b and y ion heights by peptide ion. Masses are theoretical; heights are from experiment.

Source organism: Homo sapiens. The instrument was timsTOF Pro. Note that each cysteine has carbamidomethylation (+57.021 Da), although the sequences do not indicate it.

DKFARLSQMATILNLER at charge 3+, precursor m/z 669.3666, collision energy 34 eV
429.7558=91.5 "y7++"
644.3726=100.0 "y5"
757.4567=83.7 "y6"
858.5043=43.6 "y7"
929.5414=47.9 "y8"
1077.5510=41.9 "b9"
1148.5881=33.3 "b10"

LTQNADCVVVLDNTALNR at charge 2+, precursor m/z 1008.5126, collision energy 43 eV
402.2459=19.8 "y3"
473.2831=32.0 "y4"
528.2776=29.7 "b5"
574.3307=55.4 "y5"
643.3046=100.0 "b6"
688.3737=44.1 "y6"
803.3352=28.4 "b7"
803.4006=29.3 "y7"
902.4036=28.4 "b8"
916.4847=61.7 "y8"
1001.4720=42.3 "b9"
1015.5531=33.8 "y9"
1100.5405=26.6 "b10"
1114.6215=27.9 "y10"
1213.6245=41.4 "b11"
1213.6899=21.6 "y11"
1373.7206=32.9 "y12"

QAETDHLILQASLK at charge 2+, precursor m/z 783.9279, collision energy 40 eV
329.1456=100.0 "b3"
347.2289=74.4 "y3"
418.2660=56.4 "y4"
430.1932=69.2 "b4"
546.3246=47.4 "y5"
659.4086=51.9 "y6"
772.4927=47.4 "y7"
885.5768=54.2 "y8"
1022.6357=54.2 "y9"
1149.5898=32.3 "b10"

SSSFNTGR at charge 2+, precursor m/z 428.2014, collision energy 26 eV
232.1404=9.6 "y2"
333.1881=2.8 "y3"
447.2310=58.6 "y4"
594.2994=61.4 "y5"
681.3315=100.0 "y6"
768.3635=20.7 "y7"

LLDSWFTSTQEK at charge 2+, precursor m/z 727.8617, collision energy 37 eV
276.1554=54.6 "y2"
342.2024=30.4 "b3"
404.2140=24.5 "y3"
429.2344=31.9 "b4"
505.2617=9.0 "y4"
592.2937=26.9 "y5"
615.3137=29.5 "b5"
693.3414=86.3 "y6"
762.3821=19.4 "b6"
840.4098=100.0 "y7"
863.4298=31.1 "b7"
1026.4891=17.3 "y8"
1051.5095=14.9 "b9"
1113.5211=30.4 "y9"
1228.5481=26.6 "y10"
1308.6107=26.0 "b11"
1341.6321=23.6 "y11"

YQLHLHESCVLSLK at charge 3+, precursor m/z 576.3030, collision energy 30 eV
260.1969=38.8 "y2"
347.2289=4.3 "y3"
360.2097=61.2 "y6++"
405.2133=44.8 "b3"
460.3130=44.0 "y4"
536.7764=37.9 "y9++"
559.3813=44.4 "y5"
584.7639=43.1 "b9++"
690.8401=53.0 "b11++"
718.3900=100.0 "y12++"
719.4120=50.9 "y6"
792.4152=37.5 "b6"
806.4440=66.0 "y7"
935.4866=30.6 "y8"
1008.4897=5.6 "b8"
1072.5455=47.9 "y9"
1168.5204=12.9 "b9"

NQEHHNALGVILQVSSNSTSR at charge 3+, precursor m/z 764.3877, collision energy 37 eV
363.1987=34.1 "y3"
372.1514=31.5 "b3"
416.1783=10.9 "b7++"
450.2307=32.2 "y4"
472.7203=33.7 "b8++"
501.2310=33.7 "b9++"
550.7653=47.2 "b10++"
564.2736=38.2 "y5"
607.3073=30.3 "b11++"
651.3057=44.9 "y6"
727.8786=34.8 "b13++"
738.3376=51.3 "y7"
760.3121=32.6 "b6"
777.4128=44.9 "b14++"
831.3492=22.5 "b7"
837.4061=31.5 "y8"
965.4647=100.0 "y9"
1001.4548=14.6 "b9"
1015.5061=19.5 "b19++"
1078.5487=25.5 "y10"
1100.5232=24.3 "b10"
1191.6328=16.9 "y11"
1213.6073=19.5 "b11"
1326.6913=27.0 "b12"
1347.7227=23.6 "y13"

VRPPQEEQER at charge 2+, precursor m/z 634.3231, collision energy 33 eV
578.3409=85.4 "b5"
707.3835=100.0 "b6"
818.3639=52.6 "y6"
836.4261=76.7 "b7"
964.4847=54.3 "b8"
1012.4694=82.8 "y8"

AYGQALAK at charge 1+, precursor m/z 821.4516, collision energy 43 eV
292.1292=100.0 "b3"
331.2340=7.4 "y3"
402.2711=15.6 "y4"
420.1878=42.2 "b4"
491.2249=46.7 "b5"
530.3297=73.3 "y5"
587.3511=96.3 "y6"
604.3090=56.3 "b6"
675.3461=57.0 "b7"
750.4145=59.3 "y7"